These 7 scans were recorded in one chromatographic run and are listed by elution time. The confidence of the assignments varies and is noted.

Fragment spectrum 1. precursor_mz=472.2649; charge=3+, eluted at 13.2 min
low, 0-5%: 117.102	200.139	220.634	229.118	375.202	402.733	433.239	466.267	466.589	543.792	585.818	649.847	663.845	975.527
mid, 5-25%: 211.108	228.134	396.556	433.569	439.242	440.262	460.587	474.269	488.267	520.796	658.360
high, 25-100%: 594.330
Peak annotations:
- y10 2+, 594.330
- b2, 228.134
- y9 2+, 520.796
- y11 2+, 658.360
- y4, 440.262
- y11 3+, 439.242
- b8 2+, 488.267
- b4, 474.269
- y10 3+, 396.556
- b2-NH3, 211.108
- prec-NH3 3+, 466.589
- y11-NH3 2+, 649.847
- b3, 375.202
- y7 2+, 402.733
- y4 2+, 220.634
- y10-NH3 2+, 585.818
- prec-H2O 3+, 466.267
- a2, 200.139
- b8, 975.527
Potential peptides:
- VQFVHRAHPAPR, probability 99%
Mass error: -0.9 ppm

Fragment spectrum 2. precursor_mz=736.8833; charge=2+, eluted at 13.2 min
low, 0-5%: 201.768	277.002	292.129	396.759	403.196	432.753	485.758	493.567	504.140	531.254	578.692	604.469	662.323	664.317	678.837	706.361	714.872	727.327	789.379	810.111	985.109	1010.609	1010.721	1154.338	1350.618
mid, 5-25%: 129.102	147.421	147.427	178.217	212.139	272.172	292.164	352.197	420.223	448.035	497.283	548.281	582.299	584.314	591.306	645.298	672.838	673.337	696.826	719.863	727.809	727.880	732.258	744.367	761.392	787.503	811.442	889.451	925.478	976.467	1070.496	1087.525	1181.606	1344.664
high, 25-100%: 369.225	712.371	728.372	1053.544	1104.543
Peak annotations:
- y3, 369.225
- prec-NH3 2+, 728.372
- b9, 1104.543
- y6, 712.371
- y9, 1053.544
- y11, 1344.664
- y10, 1181.606
- prec-H2O 2+, 727.880
- y8, 925.478
- y11 2+ 13C, 673.337
- y5, 584.314
- y11 2+, 672.838
- y7, 811.442
- y4, 497.283
- b3, 420.223
- y10-H2O 2+, 582.299
- b2, 292.164
- y10 2+, 591.306
- y3-NH3, 352.197
- b7, 889.451
- y2, 272.172
- b5-NH3, 645.298
- b9-NH3, 1087.525
- b4, 548.281
- b6, 761.392
- b6-NH3, 744.367
- b5, 662.323
- b4-NH3, 531.254
- internal YQ, 292.129
- b3-NH3, 403.196
- y11-NH3 2+, 664.317
Potential peptides:
- KYQQNVQSQPPR, probability 99%
Mass error: -0.8 ppm

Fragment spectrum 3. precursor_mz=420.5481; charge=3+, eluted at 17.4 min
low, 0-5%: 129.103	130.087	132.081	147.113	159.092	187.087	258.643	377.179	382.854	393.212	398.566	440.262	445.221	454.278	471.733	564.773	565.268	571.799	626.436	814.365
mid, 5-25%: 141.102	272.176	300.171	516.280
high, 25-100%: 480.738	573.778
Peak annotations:
- y11 2+, 573.778
- y10 2+, 480.738
- a2, 272.176
- y6, 516.280
- b2, 300.171
- y11-NH3 2+, 565.268
- imm. W, 159.092
- y9 2+, 445.221
- y11-H2O 2+, 564.773
- y10-H2O 2+, 471.733
- y1-H2O, 129.103
- y1, 147.113
- y6 2+, 258.643
- y11 3+, 382.854
- y1-NH3, 130.087
Potential peptides:
- IWARC(cam)GPGGGTK, probability 90%
Mass error: -1.3 ppm

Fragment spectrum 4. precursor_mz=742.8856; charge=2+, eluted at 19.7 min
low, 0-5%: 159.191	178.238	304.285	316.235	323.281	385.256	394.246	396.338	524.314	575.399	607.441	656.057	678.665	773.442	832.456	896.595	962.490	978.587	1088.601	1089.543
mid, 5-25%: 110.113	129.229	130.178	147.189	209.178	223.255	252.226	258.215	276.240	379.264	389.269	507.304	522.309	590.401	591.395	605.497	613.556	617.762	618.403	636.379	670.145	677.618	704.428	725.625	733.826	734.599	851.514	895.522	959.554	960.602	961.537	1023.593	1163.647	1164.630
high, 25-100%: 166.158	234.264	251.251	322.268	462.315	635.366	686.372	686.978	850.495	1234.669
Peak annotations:
- y8-NH3, 1089.543
Potential peptides:
- IHAGQQPYKWEK, probability 60%
- none of these, probability 40%

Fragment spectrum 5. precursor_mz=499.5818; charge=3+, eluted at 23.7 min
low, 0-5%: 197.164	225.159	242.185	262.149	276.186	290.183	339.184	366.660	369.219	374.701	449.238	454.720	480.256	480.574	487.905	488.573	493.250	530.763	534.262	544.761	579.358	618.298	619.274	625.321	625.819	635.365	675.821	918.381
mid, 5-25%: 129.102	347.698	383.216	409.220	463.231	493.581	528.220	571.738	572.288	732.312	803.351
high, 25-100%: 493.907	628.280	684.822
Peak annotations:
- prec-NH3 3+, 493.907
- y11 2+, 684.822
- y10 2+, 628.280
- b6 2+, 347.698
- y5, 732.312
- y4, 572.288
- b7 2+, 383.216
- prec-H2O 3+, 493.581
- b8 2+, 463.231
- y9 2+, 571.738
- y6, 803.351
- y3, 409.220
- y8 2+, 528.220
- b6-NH3 2+, 339.184
- y7, 918.381
- b9 2+, 544.761
- b5 2+, 290.183
- b7-NH3 2+, 374.701
- y5 2+, 366.660
- b5, 579.358
- b8-NH3 2+, 454.720
- y10-H2O 2+, 619.274
- y2, 262.149
- y11-H2O 2+, 675.821
- b2, 242.185
- b10 2+, 618.298
- b2-NH3, 225.159
Potential peptides:
- KILSHDAC(cam)YFSR, probability 99%
Mass error: -0.4 ppm

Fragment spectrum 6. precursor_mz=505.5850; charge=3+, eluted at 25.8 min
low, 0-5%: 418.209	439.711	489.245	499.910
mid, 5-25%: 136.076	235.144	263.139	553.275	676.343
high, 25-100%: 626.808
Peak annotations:
- y10 2+, 626.808
- a2, 235.144
- y11 2+, 676.343
- b2, 263.139
- imm. Y, 136.076
- y9 2+, 553.275
- y8 2+, 489.245
- prec-NH3 3+, 499.910
- y10 3+, 418.209
- y7 2+, 439.711
Potential peptides:
- YVFQVRC(cam)QETGK, probability 90%
Mass error: -1.0 ppm

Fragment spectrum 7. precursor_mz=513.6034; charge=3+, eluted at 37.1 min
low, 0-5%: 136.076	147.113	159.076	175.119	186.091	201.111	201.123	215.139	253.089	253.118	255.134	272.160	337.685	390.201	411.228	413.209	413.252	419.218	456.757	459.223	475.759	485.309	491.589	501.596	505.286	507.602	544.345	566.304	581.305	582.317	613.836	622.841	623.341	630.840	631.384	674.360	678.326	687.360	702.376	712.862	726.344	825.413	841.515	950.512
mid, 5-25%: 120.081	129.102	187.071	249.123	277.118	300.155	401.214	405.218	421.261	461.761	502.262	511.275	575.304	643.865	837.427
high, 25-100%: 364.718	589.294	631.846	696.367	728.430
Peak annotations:
- y10 2+, 631.846
- y11 2+, 696.367
- y5, 589.294
- a2, 249.123
- imm. F, 120.081
- b2, 277.118
- y9 2+, 575.304
- y3, 401.214
- y4, 502.262
- b6, 837.427
- y8 2+, 511.275
- prec-H2O 3+, 507.602
- y11-H2O 2+, 687.360
- y1, 175.119
- b6 2+, 419.218
- y3 2+, 201.111
- imm. Y, 136.076
- y6, 702.376
- b7 2+, 475.759
- b7, 950.512
- internal LS, 201.123
- y9-H2O 2+, 566.304
- y10-H2O 2+, 622.841
- b5 2+, 337.685
- b3, 390.201
- b5, 674.360
Potential peptides:
- FEIQRYLSTPER, probability 99%
Mass error: -0.3 ppm

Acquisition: Experimental condition: run type: standard. The method of fragmentation was HCD. No biological sample was used; the peptides were synthesised.